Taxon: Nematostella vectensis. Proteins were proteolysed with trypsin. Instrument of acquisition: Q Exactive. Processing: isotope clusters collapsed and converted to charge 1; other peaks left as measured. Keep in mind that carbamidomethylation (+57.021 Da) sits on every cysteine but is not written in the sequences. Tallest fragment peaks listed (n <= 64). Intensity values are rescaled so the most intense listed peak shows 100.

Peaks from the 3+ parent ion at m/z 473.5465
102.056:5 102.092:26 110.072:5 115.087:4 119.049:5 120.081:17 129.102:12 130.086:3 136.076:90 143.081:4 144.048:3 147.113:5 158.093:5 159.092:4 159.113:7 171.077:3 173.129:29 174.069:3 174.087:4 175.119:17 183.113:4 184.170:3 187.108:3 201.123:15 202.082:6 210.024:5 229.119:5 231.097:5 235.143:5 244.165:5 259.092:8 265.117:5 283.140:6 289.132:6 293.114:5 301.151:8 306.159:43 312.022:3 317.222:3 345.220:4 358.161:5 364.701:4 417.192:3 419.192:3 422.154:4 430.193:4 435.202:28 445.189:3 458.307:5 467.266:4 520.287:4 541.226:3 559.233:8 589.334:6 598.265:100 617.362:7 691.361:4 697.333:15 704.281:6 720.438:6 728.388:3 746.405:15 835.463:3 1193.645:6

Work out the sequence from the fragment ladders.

The neutral mass is 1417.618 Da for the 3+ precursor at m/z 473.5465.

Start at 19.018 (water plus a proton) and follow the y series from the C-terminus:
y1 175.119: +156.101 = R
y2 306.159: +131.040 = M
y3 435.202: +129.043 = E
y4 598.265: +163.063 = Y
y5 697.333: +99.068 = V
MH+ - last y ion: 721.29 = a stretch that the mass alone does not identify

b-ion ladder, read starting at the N-terminus, from a single proton (1.007):
b2 202.082: +201.075 = a gap (could be N + S, in either order)
b3 301.151: +99.069 = V
b4 430.193: +129.042 = E
b5 559.233: +129.040 = E

b 559.233 plus y 697.333 differs from the neutral mass plus two protons by 163.07 = Y

These steps get as far as [201.075 Da]VEEYVYEMR, leaving the gaps open.

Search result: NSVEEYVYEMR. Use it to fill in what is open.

201.075: NS, 201.075 by calculation
Peptide mass: 1417.618 Da (calculated).

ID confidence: high
Identified fragments: 175.119 (y1); 306.159 (y2); 435.202 (y3); 598.265 (y4); 697.333 (y5); 202.082 (b2); 301.151 (b3); 430.193 (b4); 559.233 (b5); 158.093 (y1-NH3); 289.132 (y2-NH3); 417.192 (y3-H2O); 283.140 (b3-H2O); 541.226 (b5-H2O); 704.281 (b6-H2O); 174.087 (a2); 159.113 (internal SV-CO); 187.108 (internal SV); 201.123 (internal VE-CO); 229.119 (internal VE); 231.097 (internal EE-CO); 259.092 (internal EE); 265.117 (internal EY-CO); 293.114 (internal EY); 358.161 (internal VEE); 422.154 (internal EEY); 102.056 (imm. E); 136.076 (imm. Y)